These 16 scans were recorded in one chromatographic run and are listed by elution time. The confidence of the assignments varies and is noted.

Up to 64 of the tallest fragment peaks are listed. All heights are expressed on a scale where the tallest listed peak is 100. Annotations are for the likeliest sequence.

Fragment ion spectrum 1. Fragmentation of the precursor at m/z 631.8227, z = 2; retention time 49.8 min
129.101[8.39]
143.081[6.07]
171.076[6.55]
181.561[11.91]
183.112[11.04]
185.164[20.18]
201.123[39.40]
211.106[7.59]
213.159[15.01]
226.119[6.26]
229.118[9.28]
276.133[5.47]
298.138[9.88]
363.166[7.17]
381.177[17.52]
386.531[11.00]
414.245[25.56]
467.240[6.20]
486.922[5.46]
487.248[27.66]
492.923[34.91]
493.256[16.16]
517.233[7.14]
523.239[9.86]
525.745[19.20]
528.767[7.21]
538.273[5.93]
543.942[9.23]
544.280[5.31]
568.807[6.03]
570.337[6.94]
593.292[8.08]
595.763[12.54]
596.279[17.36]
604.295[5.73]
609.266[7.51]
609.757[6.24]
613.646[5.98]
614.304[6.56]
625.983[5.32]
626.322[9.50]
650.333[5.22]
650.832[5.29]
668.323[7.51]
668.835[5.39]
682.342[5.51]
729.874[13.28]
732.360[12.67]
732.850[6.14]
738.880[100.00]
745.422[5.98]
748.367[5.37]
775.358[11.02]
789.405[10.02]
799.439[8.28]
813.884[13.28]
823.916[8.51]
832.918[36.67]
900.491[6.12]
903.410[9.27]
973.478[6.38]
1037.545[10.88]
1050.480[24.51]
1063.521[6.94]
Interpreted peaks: 775.36 (y6), 903.41 (y7), 1050.48 (y8), 525.75 (y8 2+), 213.16 (b2), 129.10 (y1-H2O), 517.23 (y8-NH3 2+), 185.16 (a2)
Best candidate: VIFQQEQENK
P(correct): 0.50

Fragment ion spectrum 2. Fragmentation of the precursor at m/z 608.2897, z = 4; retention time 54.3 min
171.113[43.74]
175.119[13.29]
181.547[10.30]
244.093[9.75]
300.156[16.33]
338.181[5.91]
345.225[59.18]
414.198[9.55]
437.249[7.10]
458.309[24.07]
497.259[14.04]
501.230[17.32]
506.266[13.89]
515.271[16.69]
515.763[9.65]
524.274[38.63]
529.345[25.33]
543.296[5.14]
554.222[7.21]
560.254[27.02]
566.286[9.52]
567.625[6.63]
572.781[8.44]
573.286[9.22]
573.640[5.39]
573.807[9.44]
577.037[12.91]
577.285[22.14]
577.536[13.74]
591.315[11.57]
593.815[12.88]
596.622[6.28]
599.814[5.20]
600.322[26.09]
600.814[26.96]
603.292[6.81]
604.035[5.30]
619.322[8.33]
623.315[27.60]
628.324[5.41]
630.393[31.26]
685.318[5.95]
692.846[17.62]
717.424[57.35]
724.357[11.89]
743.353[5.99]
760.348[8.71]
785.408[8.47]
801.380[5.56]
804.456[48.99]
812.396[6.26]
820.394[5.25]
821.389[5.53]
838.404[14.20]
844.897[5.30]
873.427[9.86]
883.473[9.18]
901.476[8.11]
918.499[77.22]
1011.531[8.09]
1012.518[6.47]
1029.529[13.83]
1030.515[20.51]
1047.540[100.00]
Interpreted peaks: none
Best candidate: no peptide assigned

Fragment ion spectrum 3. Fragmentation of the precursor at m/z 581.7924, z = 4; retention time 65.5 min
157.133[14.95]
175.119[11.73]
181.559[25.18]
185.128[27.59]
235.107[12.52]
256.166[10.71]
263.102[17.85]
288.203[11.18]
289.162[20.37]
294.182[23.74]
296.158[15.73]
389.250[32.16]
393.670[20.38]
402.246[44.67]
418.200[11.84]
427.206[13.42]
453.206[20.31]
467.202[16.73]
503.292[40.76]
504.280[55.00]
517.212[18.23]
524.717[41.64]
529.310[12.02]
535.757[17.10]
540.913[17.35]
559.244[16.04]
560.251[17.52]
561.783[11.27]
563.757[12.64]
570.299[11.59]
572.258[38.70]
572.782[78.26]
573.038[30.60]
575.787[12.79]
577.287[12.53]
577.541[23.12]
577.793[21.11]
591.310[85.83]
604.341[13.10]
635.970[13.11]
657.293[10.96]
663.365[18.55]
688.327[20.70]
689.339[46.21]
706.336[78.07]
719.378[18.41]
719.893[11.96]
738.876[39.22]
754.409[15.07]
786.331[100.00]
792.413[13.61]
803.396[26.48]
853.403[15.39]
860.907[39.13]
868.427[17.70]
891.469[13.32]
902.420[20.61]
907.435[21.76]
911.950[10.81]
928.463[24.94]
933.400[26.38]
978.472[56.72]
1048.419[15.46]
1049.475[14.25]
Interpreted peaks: 175.12 (y1), 289.16 (y2), 402.25 (y3), 503.29 (y4), 604.34 (y5), 570.30 (b4), 689.34 (b11 2+), 738.88 (b12 2+), 803.40 (b13 2+), 860.91 (b14 2+), 577.29 (parent-H2O 4+), 577.54 (parent-NH3 4+), 577.79 (parent-NH3 4+ M+1)
Best candidate: (cam)-LRQDLEAEHVEVEDTTLNR
P(correct): 0.60
Could also be: LRQD(cam)LEAEHVEVEDTTLNR, probability 0.05
Same sequence; the site is what is uncertain.

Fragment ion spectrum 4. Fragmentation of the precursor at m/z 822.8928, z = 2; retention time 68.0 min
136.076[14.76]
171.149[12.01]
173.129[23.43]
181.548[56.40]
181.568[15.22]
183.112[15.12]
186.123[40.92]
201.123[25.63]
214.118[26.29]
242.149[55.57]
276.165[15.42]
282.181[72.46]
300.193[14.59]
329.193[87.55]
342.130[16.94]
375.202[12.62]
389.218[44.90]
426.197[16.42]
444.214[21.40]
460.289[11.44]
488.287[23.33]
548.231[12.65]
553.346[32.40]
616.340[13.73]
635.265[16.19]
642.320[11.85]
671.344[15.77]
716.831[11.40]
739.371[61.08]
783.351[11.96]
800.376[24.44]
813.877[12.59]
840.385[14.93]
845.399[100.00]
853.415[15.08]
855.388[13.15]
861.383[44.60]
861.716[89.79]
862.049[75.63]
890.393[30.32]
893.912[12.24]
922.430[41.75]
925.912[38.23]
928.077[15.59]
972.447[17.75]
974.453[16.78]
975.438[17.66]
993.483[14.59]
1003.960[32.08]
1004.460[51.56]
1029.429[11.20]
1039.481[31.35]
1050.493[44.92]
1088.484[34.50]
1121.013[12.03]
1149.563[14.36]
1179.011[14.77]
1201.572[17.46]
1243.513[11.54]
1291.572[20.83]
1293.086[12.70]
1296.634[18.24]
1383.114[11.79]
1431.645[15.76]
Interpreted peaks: none
Best candidate: unidentified

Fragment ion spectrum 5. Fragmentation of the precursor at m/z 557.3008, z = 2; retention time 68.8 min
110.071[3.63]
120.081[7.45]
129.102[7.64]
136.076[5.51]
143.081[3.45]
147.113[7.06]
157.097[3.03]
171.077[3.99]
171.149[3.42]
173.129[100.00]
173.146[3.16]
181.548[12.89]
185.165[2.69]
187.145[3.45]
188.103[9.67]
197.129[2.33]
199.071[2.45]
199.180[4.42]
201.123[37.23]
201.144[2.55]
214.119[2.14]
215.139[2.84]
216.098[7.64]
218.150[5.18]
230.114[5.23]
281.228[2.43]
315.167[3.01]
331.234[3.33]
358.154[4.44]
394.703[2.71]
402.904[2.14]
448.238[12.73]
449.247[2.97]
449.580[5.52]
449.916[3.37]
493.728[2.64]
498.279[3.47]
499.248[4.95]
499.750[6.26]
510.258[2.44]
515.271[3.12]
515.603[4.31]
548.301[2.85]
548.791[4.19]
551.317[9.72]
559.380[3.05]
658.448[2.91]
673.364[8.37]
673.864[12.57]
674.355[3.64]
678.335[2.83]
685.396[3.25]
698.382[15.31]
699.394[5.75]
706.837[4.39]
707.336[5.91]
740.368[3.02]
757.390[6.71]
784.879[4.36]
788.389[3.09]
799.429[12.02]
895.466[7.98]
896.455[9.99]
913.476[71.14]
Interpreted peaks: 147.11 (y1), 218.15 (y2), 331.23 (y3), 551.32 (y5), 698.38 (y6), 799.43 (y7), 913.48 (y8), 201.12 (b2), 315.17 (b3), 896.46 (b8), 129.10 (y1-H2O), 895.47 (y8-H2O), 448.24 (y8-H2O 2+), 173.13 (a2), 548.30 (parent-H2O 2+), 548.79 (parent-NH3 2+), 188.10 (internal NT-CO), 214.12 (internal VN), 216.10 (internal NT), 120.08 (imm F), 136.08 (imm Y)
Best candidate: TVNTFGYIAK
P(correct): 0.99
Order not fixed by the main ion series: T1-V2, G6-Y7

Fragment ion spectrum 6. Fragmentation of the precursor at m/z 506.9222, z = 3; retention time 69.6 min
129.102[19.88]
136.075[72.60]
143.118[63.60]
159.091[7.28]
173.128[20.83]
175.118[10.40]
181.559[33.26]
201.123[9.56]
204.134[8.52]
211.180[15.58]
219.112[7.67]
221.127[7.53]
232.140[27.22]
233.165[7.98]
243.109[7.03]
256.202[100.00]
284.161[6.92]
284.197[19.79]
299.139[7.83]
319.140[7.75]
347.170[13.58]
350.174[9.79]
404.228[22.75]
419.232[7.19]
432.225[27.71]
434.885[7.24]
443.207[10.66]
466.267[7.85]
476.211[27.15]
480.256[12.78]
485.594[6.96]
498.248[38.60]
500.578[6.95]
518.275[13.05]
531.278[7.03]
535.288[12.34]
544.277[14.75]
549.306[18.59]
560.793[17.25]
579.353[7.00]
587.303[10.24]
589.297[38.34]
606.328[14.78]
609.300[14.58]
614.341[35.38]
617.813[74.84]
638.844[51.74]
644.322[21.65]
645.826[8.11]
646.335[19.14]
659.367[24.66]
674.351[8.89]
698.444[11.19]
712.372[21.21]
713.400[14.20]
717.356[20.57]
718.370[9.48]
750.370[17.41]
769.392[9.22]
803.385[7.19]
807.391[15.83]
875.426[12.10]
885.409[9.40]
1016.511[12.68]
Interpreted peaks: none
Best candidate: none found

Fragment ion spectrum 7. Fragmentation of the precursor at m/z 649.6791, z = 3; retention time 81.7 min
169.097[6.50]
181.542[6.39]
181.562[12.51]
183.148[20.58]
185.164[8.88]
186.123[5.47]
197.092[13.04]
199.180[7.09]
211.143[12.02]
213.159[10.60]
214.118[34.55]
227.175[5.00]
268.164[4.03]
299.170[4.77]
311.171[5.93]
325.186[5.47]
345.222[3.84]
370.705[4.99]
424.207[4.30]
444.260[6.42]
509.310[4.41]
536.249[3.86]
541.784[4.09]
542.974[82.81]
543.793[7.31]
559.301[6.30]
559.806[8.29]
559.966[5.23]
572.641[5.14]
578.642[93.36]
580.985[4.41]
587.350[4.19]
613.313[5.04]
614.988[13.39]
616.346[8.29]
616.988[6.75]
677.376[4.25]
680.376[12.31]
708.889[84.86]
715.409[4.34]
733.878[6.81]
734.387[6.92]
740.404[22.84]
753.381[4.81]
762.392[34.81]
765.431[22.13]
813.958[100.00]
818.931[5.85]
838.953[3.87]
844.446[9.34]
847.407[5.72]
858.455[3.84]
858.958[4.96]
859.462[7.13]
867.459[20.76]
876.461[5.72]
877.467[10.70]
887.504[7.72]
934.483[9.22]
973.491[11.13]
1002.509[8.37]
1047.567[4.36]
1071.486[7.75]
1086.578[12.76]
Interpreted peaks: 847.41 (y8), 424.21 (y8 2+), 613.31 (y12 2+), 733.88 (y15 2+), 762.39 (y16 2+), 818.93 (y17 2+), 867.46 (y18 2+), 578.64 (y18 3+), 214.12 (b2), 311.17 (b3), 753.38 (y16-H2O 2+), 858.46 (y18-H2O 2+), 197.09 (b2-NH3), 186.12 (a2), 734.39 (y15 2+ M+1), 858.96 (y18-H2O 2+ M+1), 859.46 (y18-H2O 2+ M+2)
Best candidate: VNPLGGAIALGHP(ox)LGC(cam)TGAR
P(correct): 0.35

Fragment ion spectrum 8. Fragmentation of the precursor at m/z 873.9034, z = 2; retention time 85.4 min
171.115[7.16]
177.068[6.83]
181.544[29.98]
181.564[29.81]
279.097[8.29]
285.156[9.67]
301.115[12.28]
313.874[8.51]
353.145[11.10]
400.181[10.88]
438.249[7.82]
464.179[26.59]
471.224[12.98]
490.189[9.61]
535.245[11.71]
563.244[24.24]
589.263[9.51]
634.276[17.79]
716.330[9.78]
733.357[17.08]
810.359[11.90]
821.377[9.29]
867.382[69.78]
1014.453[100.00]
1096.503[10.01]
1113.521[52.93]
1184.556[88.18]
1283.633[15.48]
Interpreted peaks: 810.36 (y6), 867.38 (y7), 1014.45 (y8), 1113.52 (y9), 1184.56 (y10), 1283.63 (y11), 279.10 (b2), 464.18 (b4), 563.24 (b5), 634.28 (b6), 733.36 (b7), 1096.50 (y9-NH3), 716.33 (b7-NH3), 285.16 (internal GQV), 301.12 (internal DGQ), 400.18 (internal DGQV)
Best candidate: YDGQVAVFGSDFQE(cam)K
P(correct): 0.40
Could also be: YDGQVAVFGSD(cam)FQEK, probability 0.30
Same sequence; the site is what is uncertain.

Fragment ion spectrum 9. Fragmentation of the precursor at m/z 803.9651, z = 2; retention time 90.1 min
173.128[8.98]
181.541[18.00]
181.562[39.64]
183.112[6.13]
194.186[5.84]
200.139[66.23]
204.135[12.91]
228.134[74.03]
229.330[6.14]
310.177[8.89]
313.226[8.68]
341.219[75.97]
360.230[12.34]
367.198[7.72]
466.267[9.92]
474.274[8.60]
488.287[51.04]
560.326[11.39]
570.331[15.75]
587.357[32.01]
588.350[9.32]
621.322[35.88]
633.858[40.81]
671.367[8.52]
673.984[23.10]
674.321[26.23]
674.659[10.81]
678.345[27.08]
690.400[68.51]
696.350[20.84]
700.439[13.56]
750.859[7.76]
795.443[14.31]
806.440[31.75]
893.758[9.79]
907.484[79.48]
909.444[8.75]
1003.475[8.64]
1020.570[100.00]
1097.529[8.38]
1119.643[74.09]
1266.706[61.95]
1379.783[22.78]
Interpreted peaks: none
Best candidate: no reliable match

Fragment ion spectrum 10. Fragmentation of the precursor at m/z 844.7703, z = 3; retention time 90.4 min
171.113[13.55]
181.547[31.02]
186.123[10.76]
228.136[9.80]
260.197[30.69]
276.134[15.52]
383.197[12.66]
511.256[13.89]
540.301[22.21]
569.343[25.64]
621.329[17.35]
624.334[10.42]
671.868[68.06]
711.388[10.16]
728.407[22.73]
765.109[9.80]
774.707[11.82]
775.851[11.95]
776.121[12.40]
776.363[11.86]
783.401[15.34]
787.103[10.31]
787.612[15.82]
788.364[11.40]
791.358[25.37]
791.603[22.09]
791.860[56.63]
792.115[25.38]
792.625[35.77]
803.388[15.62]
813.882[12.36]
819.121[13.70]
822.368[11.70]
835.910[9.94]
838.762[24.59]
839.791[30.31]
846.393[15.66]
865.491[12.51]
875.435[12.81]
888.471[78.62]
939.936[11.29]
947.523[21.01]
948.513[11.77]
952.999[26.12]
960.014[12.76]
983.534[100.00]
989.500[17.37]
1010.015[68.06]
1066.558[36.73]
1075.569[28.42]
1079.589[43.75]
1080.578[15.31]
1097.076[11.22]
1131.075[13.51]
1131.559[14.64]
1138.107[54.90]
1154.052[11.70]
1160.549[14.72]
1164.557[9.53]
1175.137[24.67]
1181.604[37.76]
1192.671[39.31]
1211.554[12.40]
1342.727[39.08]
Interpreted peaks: 624.33 (y5), 783.40 (y13 2+), 888.47 (y15 2+), 953.00 (y16 2+), 1010.02 (y17 2+), 1066.56 (y18 2+), 1131.08 (y19 2+), 1181.60 (y20 2+), 171.11 (b2), 186.12 (y1-H2O), 947.52 (y8-NH3), 383.20 (b4-H2O), 776.36 (b14-NH3 2+), 989.50 (b18-H2O 2+), 838.76 (parent-H2O 3+)
Best candidate: AVTELNEPLSNEDRNLLSVAYK(cam)
P(correct): 0.30

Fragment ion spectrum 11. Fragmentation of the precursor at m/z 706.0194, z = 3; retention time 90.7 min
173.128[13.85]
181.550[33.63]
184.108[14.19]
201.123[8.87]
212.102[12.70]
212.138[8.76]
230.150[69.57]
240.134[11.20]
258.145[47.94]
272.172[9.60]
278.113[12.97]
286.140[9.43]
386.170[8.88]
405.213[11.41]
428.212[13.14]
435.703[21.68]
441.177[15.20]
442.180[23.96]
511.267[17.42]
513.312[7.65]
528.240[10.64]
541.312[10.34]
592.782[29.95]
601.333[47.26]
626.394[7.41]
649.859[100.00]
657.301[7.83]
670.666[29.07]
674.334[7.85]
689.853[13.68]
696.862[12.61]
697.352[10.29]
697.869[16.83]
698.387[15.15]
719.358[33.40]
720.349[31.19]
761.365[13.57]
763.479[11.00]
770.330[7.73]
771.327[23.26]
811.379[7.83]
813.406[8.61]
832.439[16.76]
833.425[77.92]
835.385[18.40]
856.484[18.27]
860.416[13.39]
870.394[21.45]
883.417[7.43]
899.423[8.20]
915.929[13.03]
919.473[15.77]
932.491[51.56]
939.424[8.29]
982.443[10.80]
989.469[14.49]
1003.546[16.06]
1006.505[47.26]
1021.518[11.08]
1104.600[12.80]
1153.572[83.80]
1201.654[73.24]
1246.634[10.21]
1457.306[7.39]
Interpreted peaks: 720.35 (y6), 833.43 (y7), 932.49 (y8), 286.14 (b2), 528.24 (b4), 771.33 (b6), 870.39 (b7), 939.42 (b8-H2O), 258.15 (a2)
Best candidate: (cam)-VENQENVSNLVIDDTELK
P(correct): 0.20
Could also be: VE(cam)NQENVSNLVIDDTELK, probability 0.20
Same sequence; the site is what is uncertain.

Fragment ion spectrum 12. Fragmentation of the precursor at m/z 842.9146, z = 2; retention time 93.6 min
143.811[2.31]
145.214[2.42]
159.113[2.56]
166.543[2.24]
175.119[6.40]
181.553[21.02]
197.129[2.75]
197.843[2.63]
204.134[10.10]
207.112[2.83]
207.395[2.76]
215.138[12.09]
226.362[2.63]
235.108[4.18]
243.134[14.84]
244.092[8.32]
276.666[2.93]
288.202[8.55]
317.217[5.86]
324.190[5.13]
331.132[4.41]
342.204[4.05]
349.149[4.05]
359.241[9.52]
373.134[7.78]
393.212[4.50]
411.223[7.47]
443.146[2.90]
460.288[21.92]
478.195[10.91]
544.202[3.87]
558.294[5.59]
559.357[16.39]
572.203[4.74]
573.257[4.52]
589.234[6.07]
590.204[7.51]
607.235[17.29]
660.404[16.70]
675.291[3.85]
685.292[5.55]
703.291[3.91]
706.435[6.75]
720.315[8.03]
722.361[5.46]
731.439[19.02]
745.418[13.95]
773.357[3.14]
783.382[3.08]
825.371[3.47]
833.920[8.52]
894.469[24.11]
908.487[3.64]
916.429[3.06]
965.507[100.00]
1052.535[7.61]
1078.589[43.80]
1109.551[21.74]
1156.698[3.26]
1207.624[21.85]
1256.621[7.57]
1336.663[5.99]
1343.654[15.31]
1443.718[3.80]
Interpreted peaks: 175.12 (y1), 288.20 (y2), 359.24 (y3), 460.29 (y4), 559.36 (y5), 660.40 (y6), 731.44 (y7), 894.47 (y8), 965.51 (y9), 1078.59 (y10), 1207.62 (y11), 1336.66 (y12), 235.11 (b2), 349.15 (b3), 478.20 (b4), 607.24 (b5), 720.32 (b6), 589.23 (b5-H2O), 590.20 (b5-NH3), 703.29 (b6-NH3), 773.36 (b7-H2O), 207.11 (a2), 833.92 (parent-H2O 2+), 215.14 (internal EI-CO), 243.13 (internal EI), 244.09 (internal NE), 373.13 (internal NEE)
Best candidate: FSNEEIAM(diox)ATVTALR
P(correct): 0.90
Order not fixed by the main ion series: F1-S2

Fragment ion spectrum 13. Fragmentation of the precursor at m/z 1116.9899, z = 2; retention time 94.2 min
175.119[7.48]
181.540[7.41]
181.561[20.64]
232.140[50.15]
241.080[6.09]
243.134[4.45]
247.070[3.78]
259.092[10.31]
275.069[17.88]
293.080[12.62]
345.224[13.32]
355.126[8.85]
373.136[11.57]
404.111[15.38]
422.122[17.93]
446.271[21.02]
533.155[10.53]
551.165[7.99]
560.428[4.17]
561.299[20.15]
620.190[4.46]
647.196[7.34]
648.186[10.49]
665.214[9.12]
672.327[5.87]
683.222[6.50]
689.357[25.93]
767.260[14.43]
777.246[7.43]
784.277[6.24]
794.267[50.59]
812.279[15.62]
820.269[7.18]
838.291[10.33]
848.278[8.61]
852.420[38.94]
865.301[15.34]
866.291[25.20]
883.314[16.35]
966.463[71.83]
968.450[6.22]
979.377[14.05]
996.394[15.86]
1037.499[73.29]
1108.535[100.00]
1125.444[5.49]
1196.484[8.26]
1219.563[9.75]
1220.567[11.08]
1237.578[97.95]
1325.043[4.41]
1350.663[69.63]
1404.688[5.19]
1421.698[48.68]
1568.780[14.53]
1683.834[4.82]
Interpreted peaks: 175.12 (y1), 232.14 (y2), 345.22 (y3), 446.27 (y4), 561.30 (y5), 689.36 (y6), 852.42 (y7), 966.46 (y8), 1037.50 (y9), 1108.54 (y10), 1237.58 (y11), 1350.66 (y12), 1421.70 (y13), 1568.78 (y14), 293.08 (b2), 422.12 (b3), 551.17 (b4), 665.21 (b5), 812.28 (b6), 883.31 (b7), 996.39 (b8), 1125.44 (b9), 1196.48 (b10), 672.33 (y6-NH3), 1219.56 (y11-H2O), 275.07 (b2-H2O), 404.11 (b3-H2O), 533.16 (b4-H2O), 647.20 (b5-H2O), 648.19 (b5-NH3), 794.27 (b6-H2O), 865.30 (b7-H2O), 866.29 (b7-NH3), 979.38 (b8-NH3), 784.28 (a6), 241.08 (internal EE-H2O), 243.13 (internal LE), 259.09 (internal EE), 355.13 (internal EEN-H2O), 373.14 (internal EEN), 1220.57 (y11-H2O M+1)
Best candidate: EM(diox)EENFALEAANYQDTIGR
P(correct): 0.90
Order not fixed by the main ion series: E1-M2

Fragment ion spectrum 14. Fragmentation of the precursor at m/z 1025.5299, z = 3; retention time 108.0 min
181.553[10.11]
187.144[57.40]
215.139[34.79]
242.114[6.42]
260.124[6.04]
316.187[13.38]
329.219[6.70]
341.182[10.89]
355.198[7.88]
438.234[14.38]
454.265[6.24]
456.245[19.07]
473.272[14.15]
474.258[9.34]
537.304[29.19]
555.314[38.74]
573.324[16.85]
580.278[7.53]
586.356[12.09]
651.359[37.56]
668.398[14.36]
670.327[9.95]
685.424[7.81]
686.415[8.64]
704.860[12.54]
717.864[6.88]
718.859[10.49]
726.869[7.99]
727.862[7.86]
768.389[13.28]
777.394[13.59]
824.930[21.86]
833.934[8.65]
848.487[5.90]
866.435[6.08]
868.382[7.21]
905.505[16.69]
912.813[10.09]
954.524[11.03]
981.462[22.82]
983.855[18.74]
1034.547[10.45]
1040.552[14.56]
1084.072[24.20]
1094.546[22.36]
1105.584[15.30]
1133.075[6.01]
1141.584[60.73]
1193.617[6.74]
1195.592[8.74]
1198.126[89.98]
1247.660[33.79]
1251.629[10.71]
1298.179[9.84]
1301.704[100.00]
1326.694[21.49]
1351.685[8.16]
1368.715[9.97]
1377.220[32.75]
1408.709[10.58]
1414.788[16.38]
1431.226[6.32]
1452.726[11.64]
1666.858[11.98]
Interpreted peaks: none
Best candidate: no confident match

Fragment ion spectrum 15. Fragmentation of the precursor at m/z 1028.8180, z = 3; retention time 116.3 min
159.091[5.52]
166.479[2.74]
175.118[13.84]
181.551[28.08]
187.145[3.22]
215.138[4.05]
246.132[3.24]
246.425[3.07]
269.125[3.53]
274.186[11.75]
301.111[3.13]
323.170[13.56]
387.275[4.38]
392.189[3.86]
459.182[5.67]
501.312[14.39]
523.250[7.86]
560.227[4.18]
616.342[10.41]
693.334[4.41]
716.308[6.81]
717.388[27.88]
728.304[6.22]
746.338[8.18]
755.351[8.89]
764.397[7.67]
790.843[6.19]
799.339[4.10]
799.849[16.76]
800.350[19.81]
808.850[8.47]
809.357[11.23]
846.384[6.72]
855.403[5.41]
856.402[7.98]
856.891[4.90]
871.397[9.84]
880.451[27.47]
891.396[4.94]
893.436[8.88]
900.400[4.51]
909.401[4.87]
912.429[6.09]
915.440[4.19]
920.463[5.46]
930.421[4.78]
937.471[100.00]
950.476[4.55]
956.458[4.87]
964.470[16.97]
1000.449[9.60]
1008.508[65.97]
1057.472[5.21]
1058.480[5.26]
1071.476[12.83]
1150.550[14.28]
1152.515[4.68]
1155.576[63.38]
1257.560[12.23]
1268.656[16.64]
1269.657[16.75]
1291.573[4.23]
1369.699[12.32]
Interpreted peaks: 175.12 (y1), 274.19 (y2), 387.28 (y3), 501.31 (y4), 616.34 (y5), 717.39 (y6), 880.45 (y7), 937.47 (y8), 1008.51 (y9), 1155.58 (y10), 1268.66 (y11), 1369.70 (y12), 1000.45 (b9), 1071.48 (b10), 1257.56 (b11), 187.15 (internal TL-CO), 215.14 (internal TL), 301.11 (internal DGQ), 159.09 (imm W), 1269.66 (y11 M+1)
Best candidate: AEP(ox)PQC(cam)TSLAWSADGQTLFAGYTDNLVR
P(correct): 0.25
Could also be: AEPP(ox)QC(cam)TSLAWSADGQTLFAGYTDNLVR, probability 0.25; AEPPQC(cam)TSLAW(ox)SADGQTLFAGYTDNLVR, probability 0.05
Same sequence; the site is what is uncertain.

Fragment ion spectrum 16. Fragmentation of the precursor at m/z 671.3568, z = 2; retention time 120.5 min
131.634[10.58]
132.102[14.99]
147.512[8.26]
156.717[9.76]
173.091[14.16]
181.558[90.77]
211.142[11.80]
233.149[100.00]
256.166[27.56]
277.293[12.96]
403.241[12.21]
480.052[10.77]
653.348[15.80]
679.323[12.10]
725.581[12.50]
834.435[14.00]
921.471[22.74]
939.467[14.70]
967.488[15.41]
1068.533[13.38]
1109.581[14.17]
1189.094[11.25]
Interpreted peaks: 132.10 (y1), 233.15 (y2), 256.17 (b3), 967.49 (b10), 834.44 (y9-H2O), 921.47 (y10-H2O), 1068.53 (y11-H2O), 173.09 (internal AT)
Best candidate: VGVFSYGSGLAATL
P(correct): 0.90
Order not fixed by the main ion series: V1-V3, F4-L10

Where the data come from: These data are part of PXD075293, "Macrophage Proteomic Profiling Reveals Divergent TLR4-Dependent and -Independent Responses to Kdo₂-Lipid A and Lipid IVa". Sample source (organism): Mus musculus. Immortalized mouse bone-marrow-derived macrophages were stimulated with hexa-acylated Kdo2-lipid A or tetra-acylated lipid IVa extracellularly, by transfection, or by Pam3CSK4 priming followed by transfection (non-canonical inflammasome stimulation), and profiled by label-free proteomics. These runs are a pilot comparing acyloxyacyl hydrolase (AOAH) knockout and wild-type macrophages under double stimulation with Kdo2-lipid A. Sample conditions: strain: immortalized bone-marrow-derived macrophages (iBMDM); material: cells; genotype: wild type; treatment: Pam3CSK4 priming then transfected Kdo2-lipid A (double stimulation); time: 6 h priming then 24 h transfection. Cleaved with trypsin. Note that the data were acquired on LTQ Orbitrap Elite with HCD fragmentation.